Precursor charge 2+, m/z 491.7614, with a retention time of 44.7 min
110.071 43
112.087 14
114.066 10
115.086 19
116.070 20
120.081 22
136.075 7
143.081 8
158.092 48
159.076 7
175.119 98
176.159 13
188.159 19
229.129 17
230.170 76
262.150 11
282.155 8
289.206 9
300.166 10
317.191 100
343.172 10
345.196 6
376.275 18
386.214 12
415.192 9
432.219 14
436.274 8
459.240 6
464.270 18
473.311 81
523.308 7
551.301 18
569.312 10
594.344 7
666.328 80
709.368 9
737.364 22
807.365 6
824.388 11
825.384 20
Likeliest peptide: [+229.1629]-SFSN[+0.9840]AAR
Match confidence: confident, 98%
Other possibilities: -
Modifications: a TMT 6/10/11-plex tag on the N-terminus and deamidation on N4; Mass error: -0.0 ppm; Intensity explained: 65%; From protein: Nuclear pore complex protein Nup155 (NUP155, O75694); Measured neutral mass: 981.508 Da
Matched peaks:
imm. R-NH3: 112.087
int(AA-CO): 115.086
imm. F: 120.081
int(AA): 143.081
y1-NH3: 158.092
y1: 175.119
y2-NH3: 229.129
cleaved tag: 230.170
a1: 289.206
y3-NH3: 300.166
y3: 317.191
y4-NH3: 415.192
y4: 432.219
a2: 436.274
b2: 464.270
a3: 523.308
b3: 551.301
b4: 666.328
a5: 709.368
b5: 737.364

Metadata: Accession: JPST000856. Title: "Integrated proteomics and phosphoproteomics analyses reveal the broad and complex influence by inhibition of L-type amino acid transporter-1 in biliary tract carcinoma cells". The sample originates from Homo sapiens. Conditions of this sample: strain: KKU-213; material: biliary tract cancer cells; extract: whole proteome. For digestion, trypsin was used. The spectra were recorded on Q Exactive.